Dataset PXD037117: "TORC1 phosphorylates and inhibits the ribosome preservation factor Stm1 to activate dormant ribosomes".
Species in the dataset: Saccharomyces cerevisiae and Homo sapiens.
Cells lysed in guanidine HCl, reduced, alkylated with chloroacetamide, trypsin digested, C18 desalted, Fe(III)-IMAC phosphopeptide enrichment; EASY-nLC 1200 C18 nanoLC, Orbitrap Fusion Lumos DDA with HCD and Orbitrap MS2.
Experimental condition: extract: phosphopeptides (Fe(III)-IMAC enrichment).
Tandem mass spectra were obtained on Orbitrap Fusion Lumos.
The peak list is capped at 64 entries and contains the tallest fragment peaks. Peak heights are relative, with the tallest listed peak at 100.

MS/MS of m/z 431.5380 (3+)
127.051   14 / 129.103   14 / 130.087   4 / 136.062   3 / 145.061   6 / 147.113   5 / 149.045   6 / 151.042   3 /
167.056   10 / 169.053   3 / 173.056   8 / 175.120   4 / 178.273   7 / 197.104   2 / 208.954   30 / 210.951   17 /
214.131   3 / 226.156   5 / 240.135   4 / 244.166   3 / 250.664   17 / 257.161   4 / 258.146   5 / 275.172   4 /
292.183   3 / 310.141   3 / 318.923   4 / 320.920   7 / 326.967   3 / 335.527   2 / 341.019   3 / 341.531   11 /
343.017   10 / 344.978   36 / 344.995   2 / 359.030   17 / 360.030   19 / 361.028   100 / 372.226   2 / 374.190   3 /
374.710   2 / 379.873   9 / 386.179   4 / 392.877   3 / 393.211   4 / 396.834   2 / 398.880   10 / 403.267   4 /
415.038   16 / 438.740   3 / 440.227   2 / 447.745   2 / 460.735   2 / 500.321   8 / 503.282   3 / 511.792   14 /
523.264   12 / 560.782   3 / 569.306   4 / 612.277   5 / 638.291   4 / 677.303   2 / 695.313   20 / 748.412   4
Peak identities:
mz,ion
147.113,y1 +K
275.172,y2 +Q
403.267,y3 +K
500.321,y4 +P
250.664,y4^2
560.782,y9^2
374.190,y9^3
173.056,b2 +GD
386.179,b4 +GR
612.277,b6 +PE
129.103,y1-H2O
130.087,y1-NH3
257.161,y2-H2O
258.146,y2-NH3
292.183,y5-H3PO4^2
523.264,y8-H2O^2
511.792,y9-H3PO4^2
569.306,y10-H3PO4^2
695.313,b7-H3PO4
460.735,b9-H3PO4^2
145.061,a2
398.880,precursor-H3PO4^3
440.227,internal GRPE
Putative IDs:
  GDGRPET[Phospho]PKQK | near certain
PTMs: phosphorylation on T7; Elemental formula: C50H86N17O21P; Calculated monoisotopic mass: 1291.5922 Da; Mass error: -0.0 ppm